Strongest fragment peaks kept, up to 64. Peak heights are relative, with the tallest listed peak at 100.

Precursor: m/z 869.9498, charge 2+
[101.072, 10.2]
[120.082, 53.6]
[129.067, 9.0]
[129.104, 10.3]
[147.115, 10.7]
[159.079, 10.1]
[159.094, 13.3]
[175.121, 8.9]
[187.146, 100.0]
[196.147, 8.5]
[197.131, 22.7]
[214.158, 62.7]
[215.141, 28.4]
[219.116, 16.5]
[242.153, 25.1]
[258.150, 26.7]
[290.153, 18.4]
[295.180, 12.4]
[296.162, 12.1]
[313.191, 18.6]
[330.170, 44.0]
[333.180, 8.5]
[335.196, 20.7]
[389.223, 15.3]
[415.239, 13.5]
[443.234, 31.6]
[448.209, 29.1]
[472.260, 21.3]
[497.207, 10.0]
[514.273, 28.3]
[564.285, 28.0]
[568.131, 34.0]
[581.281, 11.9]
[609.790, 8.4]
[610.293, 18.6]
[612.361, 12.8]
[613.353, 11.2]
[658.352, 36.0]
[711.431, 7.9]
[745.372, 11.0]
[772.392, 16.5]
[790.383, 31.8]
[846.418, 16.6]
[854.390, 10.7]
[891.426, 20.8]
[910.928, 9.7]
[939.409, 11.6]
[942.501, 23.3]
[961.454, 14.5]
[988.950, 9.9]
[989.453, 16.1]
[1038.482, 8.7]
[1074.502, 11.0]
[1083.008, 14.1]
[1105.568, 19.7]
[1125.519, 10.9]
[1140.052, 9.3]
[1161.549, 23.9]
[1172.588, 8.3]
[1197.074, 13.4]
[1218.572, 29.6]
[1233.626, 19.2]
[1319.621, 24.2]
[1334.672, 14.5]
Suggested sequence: TGVFTGAYGINPIN(+0.98)GEK
Assignment confidence: 99%
Modified residues: deamidation on N14
Share of listed intensity explained: 22%
Cleavages seen: 11 of 16
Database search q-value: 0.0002
Observed mass: 1737.885 Da
Residues whose order the peaks leave open: T1-G2, G6-A7, G9-I10, P12-I13, G15-E16
Ion assignments:
- y(1), 147.12
- y(3), 333.18
- y(4), 448.21
- y(6), 658.35
- y(7), 772.39
- y(9), 942.50
- y(10), 1105.57
- y(12), 1233.63
- y(13), 1334.67
- b(2), 159.08
- b(3), 258.15
- y(1)-18, 129.10
- imm F, 120.08

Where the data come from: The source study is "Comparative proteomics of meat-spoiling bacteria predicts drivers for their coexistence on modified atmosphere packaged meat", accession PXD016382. Protein cleavage by trypsin. Note that the data were acquired on Q Exactive HF-X with HCD fragmentation.